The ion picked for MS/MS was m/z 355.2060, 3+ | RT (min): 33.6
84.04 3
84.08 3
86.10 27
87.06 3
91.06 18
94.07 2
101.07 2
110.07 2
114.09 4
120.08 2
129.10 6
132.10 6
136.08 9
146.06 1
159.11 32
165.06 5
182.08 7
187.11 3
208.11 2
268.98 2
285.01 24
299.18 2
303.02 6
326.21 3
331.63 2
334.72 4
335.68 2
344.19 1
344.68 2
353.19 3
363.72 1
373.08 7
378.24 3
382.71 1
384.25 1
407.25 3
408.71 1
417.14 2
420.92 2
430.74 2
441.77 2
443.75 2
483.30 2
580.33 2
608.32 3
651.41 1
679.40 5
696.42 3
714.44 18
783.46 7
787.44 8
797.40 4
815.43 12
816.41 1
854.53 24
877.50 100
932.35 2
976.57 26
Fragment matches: 182.08 (y1); 608.32 (y5); 382.71 (y6++); 877.50 (y7); 976.57 (y8); 187.11 (b2); 363.72 (b6++); 783.46 (b7); 441.77 (b8++); 430.74 (y7-NH3++); 159.11 (a2); 86.10 (Imm-L/I); 87.06 (Imm-N); 136.08 (Imm-Y)
Peptide: SVLRNRGVY - 0.99
Modified residues: none
Chemical formula: C46H78N16O13
Error: +2.6 ppm
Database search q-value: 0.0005
Protein: Inactive rhomboid protein 1 (RHBDF1, Q96CC6)
Protein positions: 440-448
Observed mass: 1062.596 Da

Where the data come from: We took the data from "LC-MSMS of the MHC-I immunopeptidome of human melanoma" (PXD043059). Organism: Homo sapiens. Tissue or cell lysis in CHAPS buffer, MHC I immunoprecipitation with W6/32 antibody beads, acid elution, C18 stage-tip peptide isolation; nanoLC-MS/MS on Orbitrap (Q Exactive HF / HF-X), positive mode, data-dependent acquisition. Recorded for this sample: extract: MHC class I immunoprecipitated peptides. The workflow contained no protease digestion step.